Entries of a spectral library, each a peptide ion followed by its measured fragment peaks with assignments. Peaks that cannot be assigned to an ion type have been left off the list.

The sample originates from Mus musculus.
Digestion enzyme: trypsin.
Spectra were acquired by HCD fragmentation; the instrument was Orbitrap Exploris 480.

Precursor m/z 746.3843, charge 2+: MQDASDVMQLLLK
129.102 <181> "y1-H2O"
147.113 <200> "y1"
243.081 <201> "b2-NH3"
260.106 <544> "b2"
260.196 <164> "y2"
375.134 <341> "b3"
486.366 <108> "y4"
671.855 <135> "y12-H2O^2+"
844.539 <177> "y7"
959.556 <295> "y8"
1046.594 <452> "y9"
1117.635 <283> "y10"
1232.656 <999> "y11"
1343.683 <154> "y12-NH3"
Match confidence: confident, 99%

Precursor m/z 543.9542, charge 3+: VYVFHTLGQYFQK
110.071 <103> "immonium H"
120.081 <357> "immonium F"
129.102 <126> "y1-H2O"
130.087 <48> "y1-NH3"
136.076 <999> "immonium Y"
147.113 <147> "y1"
235.144 <256> "a2"
258.145 <45> "y2-NH3"
263.139 <98> "b2"
552.289 <55> "y9-H2O^2+"
552.786 <71> "y9-H2O^2+ 13C"
561.290 <114> "y9^2+"
625.821 <55> "y10-H2O^2+"
634.826 <61> "y10^2+"
675.854 <58> "y11-NH3^2+"
684.358 <57> "y11^2+"
684.861 <59> "y11^2+ 13C"
765.884 <87> "y12^2+"
770.376 <79> "y6"
883.475 <70> "y7"
984.513 <142> "y8"
Match confidence: confident, 99%

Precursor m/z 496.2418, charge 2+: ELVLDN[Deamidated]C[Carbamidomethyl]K
129.102 <187> "y1-H2O"
130.086 <75> "y1-NH3"
133.043 <53> "immonium C(cam)"
147.113 <198> "y1"
215.139 <679> "a2"
225.123 <109> "b2-H2O"
243.134 <320> "b2"
307.144 <473> "y2"
324.192 <100> "b3-H2O"
325.645 <50> "y5^2+"
342.202 <57> "b3"
422.171 <234> "y3"
537.197 <614> "y4"
650.282 <999> "y5"
749.349 <687> "y6"
Match confidence: confident, 99%